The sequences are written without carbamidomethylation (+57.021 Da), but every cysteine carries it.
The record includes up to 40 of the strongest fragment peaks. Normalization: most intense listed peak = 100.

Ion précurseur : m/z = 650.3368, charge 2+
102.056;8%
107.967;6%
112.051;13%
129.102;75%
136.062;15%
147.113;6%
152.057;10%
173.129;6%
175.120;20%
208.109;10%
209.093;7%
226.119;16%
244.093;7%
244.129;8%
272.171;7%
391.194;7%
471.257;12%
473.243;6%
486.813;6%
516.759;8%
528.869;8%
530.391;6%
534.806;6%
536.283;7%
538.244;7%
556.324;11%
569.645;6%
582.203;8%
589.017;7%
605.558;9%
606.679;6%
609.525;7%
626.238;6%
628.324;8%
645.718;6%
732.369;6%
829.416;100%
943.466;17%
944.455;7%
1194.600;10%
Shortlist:
1. LDKNPNQVSER	0.99
PTMs: none; Calculated monoisotopic mass: 1298.6579 Da; Bond coverage: 6 of 10; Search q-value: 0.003; Protein: CASP8-associated protein 2 (CASP8AP2, Q9UKL3); Residues: 1958-1968; Species: Homo sapiens; Measured neutral mass: 1298.659 Da; Stretches of unproven order: L1-D2, N6-V8, S9-E10
Matched peaks:
102.056 imm E
175.120 y1
391.194 y3
471.257 b4
473.243 y4-NH3
536.283 y9(2+)
732.369 y6
829.416 y7
943.466 y8

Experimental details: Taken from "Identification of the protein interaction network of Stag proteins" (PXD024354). The sample analysed here came from Homo sapiens. The sample: strain: HCT116 RAD21-mAID-mClover OsTIR1; material: chromatin-bound protein immunoprecipitate. enzyme=trypsin. MS/MS acquired on Q Exactive. Where isotope peaks gave a fragment's charge, it was converted to its singly charged m/z.